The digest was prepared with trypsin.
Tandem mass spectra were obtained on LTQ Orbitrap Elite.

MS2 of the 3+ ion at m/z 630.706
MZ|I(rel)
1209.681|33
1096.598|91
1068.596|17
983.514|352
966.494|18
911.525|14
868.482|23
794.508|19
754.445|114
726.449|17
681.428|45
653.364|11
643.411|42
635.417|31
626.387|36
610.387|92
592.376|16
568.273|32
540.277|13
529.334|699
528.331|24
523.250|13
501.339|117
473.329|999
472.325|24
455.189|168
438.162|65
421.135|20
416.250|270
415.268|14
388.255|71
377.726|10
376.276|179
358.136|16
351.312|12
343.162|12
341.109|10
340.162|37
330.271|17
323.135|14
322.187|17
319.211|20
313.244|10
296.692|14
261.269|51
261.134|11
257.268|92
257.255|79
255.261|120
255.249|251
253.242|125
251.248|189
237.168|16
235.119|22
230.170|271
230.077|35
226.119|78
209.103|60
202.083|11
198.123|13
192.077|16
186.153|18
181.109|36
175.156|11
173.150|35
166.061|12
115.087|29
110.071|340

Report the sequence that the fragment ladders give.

For the precursor at m/z 630.706 in charge state 3+, the neutral mass is 1889.096 Da.

Start at 19.018 (water plus a proton) and follow the y series from the C-terminus:
y1 376.276: +357.258 = K(+229.16)
y2 473.329: +97.053 = P
y3 610.387: +137.058 = H
y4 681.428: +71.041 = A
y5 794.508: +113.080 = L/I
MH+ - last y ion: 1095.60 = a gap that this step does not resolve

The b ladder begins at 1.007 (a proton) and is read from the N-terminus:
b1 416.250: +415.243 = W with the terminal +229.16
b2 529.334: +113.084 = L/I
b3 626.387: +97.053 = P
b4 754.445: +128.058 = Q
b5 868.482: +114.037 = N
b6 983.514: +115.032 = D
b7 1096.598: +113.084 = L/I
b8 1209.681: +113.083 = L/I

Peptide match [TMT6plex]-WLPQNDLLAHPK[TMT6plex]; calc. mass 1889.093 Da. The steps do not tell L from I, so the letters chosen there are not shown by the ladders.

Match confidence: 99%
Annotation:
| m/z | ion |
|---|---|
| 473.329 | y2 |
| 529.334 | b2 |
| 983.514 | b6 |
| 110.071 | imm H |
| 230.170 | intact tag |
| 416.250 | b1 |
| 376.276 | y1 |
| 455.189 | int PQND |
| 501.339 | a2 |
| 754.445 | b4 |
| 610.387 | y3 |
| 1096.598 | b7 |
| 226.119 | int PQ |
| 388.255 | a1 |
| 209.103 | int AH |
| 681.428 | y4 |
| 340.162 | int PQN |
| 626.387 | b3 |
| 181.109 | int AH-CO |
| 230.077 | int ND |
| 1209.681 | b8 |
| 568.273 | int PQNDL |
| 868.482 | b5 |
| 235.119 | int HP |
| 794.508 | y5 |
| 966.494 | b6-NH3 |
| 322.187 | int LAH |
| 726.449 | a4 |
| 358.136 | int QND |
| 592.376 | y3-H2O |
| 237.168 | y2²⁺ |
| 198.123 | int PQ-CO |
| 343.162 | int NDL |
| 202.083 | int ND-CO |